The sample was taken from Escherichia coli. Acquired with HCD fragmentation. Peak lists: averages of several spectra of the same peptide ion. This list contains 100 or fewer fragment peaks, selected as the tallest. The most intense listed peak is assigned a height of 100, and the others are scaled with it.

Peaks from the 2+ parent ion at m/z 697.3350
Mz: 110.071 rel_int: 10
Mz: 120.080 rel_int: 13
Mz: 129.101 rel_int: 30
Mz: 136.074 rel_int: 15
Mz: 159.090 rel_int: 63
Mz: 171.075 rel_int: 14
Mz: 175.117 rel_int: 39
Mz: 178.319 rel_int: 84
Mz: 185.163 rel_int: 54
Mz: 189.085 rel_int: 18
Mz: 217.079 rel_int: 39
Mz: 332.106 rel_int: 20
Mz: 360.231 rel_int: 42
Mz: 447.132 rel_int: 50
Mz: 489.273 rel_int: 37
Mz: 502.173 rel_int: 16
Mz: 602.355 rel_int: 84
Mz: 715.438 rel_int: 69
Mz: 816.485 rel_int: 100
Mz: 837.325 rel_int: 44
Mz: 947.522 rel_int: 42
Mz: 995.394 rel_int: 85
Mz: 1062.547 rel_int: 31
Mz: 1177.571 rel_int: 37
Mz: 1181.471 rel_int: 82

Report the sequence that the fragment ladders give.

The precursor at m/z 697.3350, charge 2+, has a neutral mass of 1392.655 Da.

y ions: C-terminus first, starting mass water plus a proton (19.018):
y1 175.117: +156.099 = R
y3 360.231: +185.114 = possibly G + K (order not shown)
y4 489.273: +129.042 = E
y5 602.355: +113.082 = L/I
y6 715.438: +113.083 = L/I
y7 816.485: +101.047 = T
y8 947.522: +131.037 = M
y9 1062.547: +115.025 = D
y10 1177.571: +115.024 = D
Final y -> MH+: 216.09 = possibly C + L/I, or D + T, or E + S (order not shown)

b ions in order from the N-terminus, measured from a proton (1.007):
b2 217.079: +216.072 = possibly D + T, or E + S (order not shown)
b3 332.106: +115.027 = D
b4 447.132: +115.026 = D

What the steps support is {216.072}DDMTLLE{185.114}R; they leave the rest open. Leu and Ile weigh the same, so both are written L.

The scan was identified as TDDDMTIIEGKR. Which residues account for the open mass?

216.072 = TD (calculated 216.075)
185.114 = GK (calculated 185.116)
Calculated mass 1392.655 Da; observed 1392.655 Da.

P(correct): 99%
Assignments:
- y1, 175.117
- y3, 360.231
- y4, 489.273
- y5, 602.355
- y6, 715.438
- y7, 816.485
- y8, 947.522
- y9, 1062.547
- y10, 1177.571
- b2, 217.079
- b3, 332.106
- b4, 447.132
- a2, 189.085